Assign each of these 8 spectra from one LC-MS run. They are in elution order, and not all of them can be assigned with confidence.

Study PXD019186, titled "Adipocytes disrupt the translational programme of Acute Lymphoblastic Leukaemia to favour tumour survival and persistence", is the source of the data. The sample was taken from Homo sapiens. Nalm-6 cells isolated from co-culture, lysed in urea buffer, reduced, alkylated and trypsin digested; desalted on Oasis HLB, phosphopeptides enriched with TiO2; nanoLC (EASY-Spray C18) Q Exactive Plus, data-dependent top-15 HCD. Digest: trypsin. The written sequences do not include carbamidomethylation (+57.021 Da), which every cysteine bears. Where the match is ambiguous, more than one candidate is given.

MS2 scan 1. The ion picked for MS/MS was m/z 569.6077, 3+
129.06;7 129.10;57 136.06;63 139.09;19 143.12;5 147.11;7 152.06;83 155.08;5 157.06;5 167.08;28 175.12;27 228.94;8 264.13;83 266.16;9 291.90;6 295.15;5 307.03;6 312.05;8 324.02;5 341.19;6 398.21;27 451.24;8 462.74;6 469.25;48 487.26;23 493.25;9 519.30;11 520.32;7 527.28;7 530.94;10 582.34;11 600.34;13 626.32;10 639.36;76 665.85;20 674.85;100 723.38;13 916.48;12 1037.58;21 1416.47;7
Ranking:
- SS[+79.9663]SEAKPTSLGLAGGHK: 45%
- S[+79.9663]SSEAKPTSLGLAGGHK: 40%
- SSS[+79.9663]EAKPTSLGLAGGHK: 10%
Protein: Protein capicua homolog (CIC, Q96RK0)
Labelled peaks under the best match:
y1: 147.11
b2-H3PO4: 157.06
y2-H2O: 266.16
y3: 341.19
y4: 398.21
y5: 469.25
y11^2: 519.30
y6: 582.34
y7: 639.36
y14-NH3^2: 674.85
y11: 1037.58

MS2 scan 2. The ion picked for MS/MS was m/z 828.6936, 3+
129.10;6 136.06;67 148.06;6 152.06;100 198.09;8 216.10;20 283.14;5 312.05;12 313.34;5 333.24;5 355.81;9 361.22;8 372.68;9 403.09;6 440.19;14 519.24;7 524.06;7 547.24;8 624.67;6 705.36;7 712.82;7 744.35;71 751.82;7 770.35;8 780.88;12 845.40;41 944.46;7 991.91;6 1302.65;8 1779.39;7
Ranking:
- QGGSQPSSFS[+79.9663]PGQSQVTPQDQEK: 30%
- QGGSQPSSFSPGQS[+79.9663]QVTPQDQEK: 10%
- QGGS[+79.9663]QPSSFSPGQSQVTPQDQEK: 10%
- QGGSQPSS[+79.9663]FSPGQSQVTPQDQEK: 5%
- other: 45%
Labelled peaks under the best match:
y1-H2O: 129.10
int. PGQ: 283.14
y6^2: 372.68
b5-H2O: 440.19
y4: 519.24
y6: 744.35
y7: 845.40
y8: 944.46

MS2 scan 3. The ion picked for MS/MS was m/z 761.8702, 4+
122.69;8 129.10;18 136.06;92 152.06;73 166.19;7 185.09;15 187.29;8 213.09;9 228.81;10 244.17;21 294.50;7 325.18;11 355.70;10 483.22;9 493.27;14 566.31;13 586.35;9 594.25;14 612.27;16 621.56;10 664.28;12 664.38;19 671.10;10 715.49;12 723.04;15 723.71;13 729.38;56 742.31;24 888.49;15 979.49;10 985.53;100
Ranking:
- QTDPST[+79.9663]PQQESSKPLGGIQPSSQTIQPK: 25%
- QTDPS[+79.9663]TPQQESSKPLGGIQPSSQTIQPK: 20%
- QTDPSTPQQESS[+79.9663]KPLGGIQPSSQTIQPK: 5%
- QTDPSTPQQES[+79.9663]SKPLGGIQPSSQTIQPK: 5%
- other: 45%
Labelled peaks under the best match:
y1-H2O: 129.10
b2-NH3: 213.09
y2: 244.17
int. PLGG: 325.18
int. PQQE: 483.22
y9^2: 493.27
y5: 586.35
b6-H3PO4: 612.27
y8: 888.49
y9: 985.53

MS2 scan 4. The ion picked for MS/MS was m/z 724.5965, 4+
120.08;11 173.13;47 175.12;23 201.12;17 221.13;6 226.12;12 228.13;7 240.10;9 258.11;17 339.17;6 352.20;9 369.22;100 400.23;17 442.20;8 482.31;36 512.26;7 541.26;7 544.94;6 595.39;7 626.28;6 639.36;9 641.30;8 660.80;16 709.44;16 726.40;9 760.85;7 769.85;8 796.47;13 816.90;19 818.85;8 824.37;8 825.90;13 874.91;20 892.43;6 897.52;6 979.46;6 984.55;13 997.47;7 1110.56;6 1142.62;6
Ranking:
- TVSS[+79.9663]PPTS[+79.9663]PRPGSAATVSASTSNIIPPR: 30%
- TVSS[+79.9663]PPTSPRPGS[+79.9663]AATVSASTSNIIPPR: 10%
- TVS[+79.9663]S[+79.9663]PPTSPRPGSAATVSASTSNIIPPR: 10%
- TVS[+79.9663]SPPTS[+79.9663]PRPGSAATVSASTSNIIPPR: 10%
- other: 40%
Labelled peaks under the best match:
a2: 173.13
y1: 175.12
b2: 201.12
y3-NH3: 352.20
y3: 369.22
y4: 482.31
y5: 595.39
y6: 709.44
y7: 796.47
b16-H2O^2: 818.85
y8: 897.52
y9: 984.55
y11: 1142.62

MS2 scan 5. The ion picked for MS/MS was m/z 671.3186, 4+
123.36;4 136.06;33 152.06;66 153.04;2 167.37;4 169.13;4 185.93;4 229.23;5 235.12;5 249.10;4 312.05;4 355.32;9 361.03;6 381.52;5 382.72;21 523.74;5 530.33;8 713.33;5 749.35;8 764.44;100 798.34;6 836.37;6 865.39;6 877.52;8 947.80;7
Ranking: no confident match

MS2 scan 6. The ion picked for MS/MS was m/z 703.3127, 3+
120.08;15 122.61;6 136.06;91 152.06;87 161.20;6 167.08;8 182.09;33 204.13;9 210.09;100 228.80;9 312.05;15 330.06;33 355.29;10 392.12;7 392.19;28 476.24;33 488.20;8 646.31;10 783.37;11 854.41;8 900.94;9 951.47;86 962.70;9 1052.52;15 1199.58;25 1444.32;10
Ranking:
- APGLGGDAGSPAPPFHS[+79.9663]SSYR: 20%
- APGLGGDAGSPAPPFHSS[+79.9663]SYR: 15%
- APGLGGDAGSPAPPFHSSS[+79.9663]YR: 15%
- other: 50%
Labelled peaks under the best match:
imm. F: 120.08
b10: 783.37
b12: 951.47

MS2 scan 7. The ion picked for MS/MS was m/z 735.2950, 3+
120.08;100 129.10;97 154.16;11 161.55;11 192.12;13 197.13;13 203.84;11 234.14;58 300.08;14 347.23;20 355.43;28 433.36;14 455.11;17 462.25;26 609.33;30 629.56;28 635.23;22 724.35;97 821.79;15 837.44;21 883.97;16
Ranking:
- KS[+79.9663]PVFSDEDS[+79.9663]DLDFDISK: 35%
- KS[+79.9663]PVFS[+79.9663]DEDSDLDFDISK: 35%
- KSPVFS[+79.9663]DEDS[+79.9663]DLDFDISK: 20%
Protein: U3 small nucleolar ribonucleoprotein protein MPP10 (MPHOSPH10, O00566)
Labelled peaks under the best match:
imm. F: 120.08
y1-H2O: 129.10
int. PV: 197.13
y2: 234.14
y3: 347.23
y4: 462.25
y5: 609.33
b11-H3PO4^2: 635.23
y6: 724.35
y7: 837.44

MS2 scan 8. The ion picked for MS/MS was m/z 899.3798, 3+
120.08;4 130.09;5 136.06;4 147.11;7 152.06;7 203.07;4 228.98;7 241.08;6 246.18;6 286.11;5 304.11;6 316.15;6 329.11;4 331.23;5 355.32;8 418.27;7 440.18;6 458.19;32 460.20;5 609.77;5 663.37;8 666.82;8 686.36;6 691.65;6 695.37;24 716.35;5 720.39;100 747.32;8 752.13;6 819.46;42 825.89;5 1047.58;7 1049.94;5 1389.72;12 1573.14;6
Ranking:
- SDDGLSTAS[+79.9663]S[+79.9663]PEPGTSDLVGSASSALK: 45%
- SDDGLS[+79.9663]TASS[+79.9663]PEPGTSDLVGSASSALK: 15%
- SDDGLST[+79.9663]ASS[+79.9663]PEPGTSDLVGSASSALK: 10%
- S[+79.9663]DDGLSTASS[+79.9663]PEPGTSDLVGSASSALK: 5%
- other: 25%
Labelled peaks under the best match:
y1-NH3: 130.09
y1: 147.11
b2: 203.07
int. TSD-H2O: 286.11
int. TSD: 304.11
int. SDL: 316.15
y3: 331.23
y4: 418.27
int. PGTSD: 458.19
y7: 663.37
y15-H2O^2: 686.36
y15^2: 695.37
y8: 720.39
b8: 747.32
y9: 819.46
y11: 1047.58
y15: 1389.72